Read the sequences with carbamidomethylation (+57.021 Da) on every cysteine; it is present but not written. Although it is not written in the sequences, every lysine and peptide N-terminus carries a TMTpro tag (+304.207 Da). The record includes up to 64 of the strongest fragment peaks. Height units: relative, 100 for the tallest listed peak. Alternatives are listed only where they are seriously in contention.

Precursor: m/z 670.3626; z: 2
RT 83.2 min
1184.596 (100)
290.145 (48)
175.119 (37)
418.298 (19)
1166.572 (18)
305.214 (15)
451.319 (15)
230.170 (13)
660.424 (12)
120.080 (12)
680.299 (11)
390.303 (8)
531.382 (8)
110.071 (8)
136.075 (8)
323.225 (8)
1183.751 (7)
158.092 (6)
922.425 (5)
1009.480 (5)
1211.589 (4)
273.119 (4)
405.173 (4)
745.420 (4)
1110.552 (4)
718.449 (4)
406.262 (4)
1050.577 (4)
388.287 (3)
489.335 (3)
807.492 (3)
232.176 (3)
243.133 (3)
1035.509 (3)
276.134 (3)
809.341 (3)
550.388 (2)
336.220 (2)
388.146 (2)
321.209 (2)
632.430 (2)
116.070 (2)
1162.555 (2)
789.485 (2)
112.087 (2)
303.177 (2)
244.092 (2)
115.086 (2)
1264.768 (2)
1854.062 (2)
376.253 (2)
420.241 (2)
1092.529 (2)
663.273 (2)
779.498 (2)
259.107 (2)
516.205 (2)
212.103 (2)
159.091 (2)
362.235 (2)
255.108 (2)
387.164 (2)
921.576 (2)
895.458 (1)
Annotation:
ion	m/z
Imm-R-NH3	112.087
Imm-F	120.080
y1-NH3	158.092
y1	175.119
int. LE	243.133
int. QN[+0.9840]	244.092
y2-NH3	273.119
int. FQ	276.134
y2	290.145
whole tag	305.214
y3-H2O	387.164
y3-NH3	388.146
a1	390.303
y3	405.173
b1	418.298
y4-NH3	516.205
b2	531.382
a3	632.430
b3	660.424
y5-NH3	663.273
y5	680.299
a4	779.498
b4-H2O	789.485
b4	807.492
y6	809.341
y7	922.425
b6	1050.577
Proposed peptide: LLEFQN[+0.9840]DR
Posterior probability: 99%
Formula: C53[13C]7H95N13[15N]2O19; Precursor error: +0.2 ppm; Backbone bonds with an ion: 7 of 7

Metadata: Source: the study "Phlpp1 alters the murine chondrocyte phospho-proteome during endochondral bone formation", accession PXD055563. The sample was taken from Mus musculus. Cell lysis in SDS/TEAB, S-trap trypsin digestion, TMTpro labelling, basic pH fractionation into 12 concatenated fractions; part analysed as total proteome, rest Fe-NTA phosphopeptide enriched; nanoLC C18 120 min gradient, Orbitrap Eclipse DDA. Conditions of this sample: material: chondrocytes; extract: total protein (unenriched); fraction: 01. Digest: trypsin.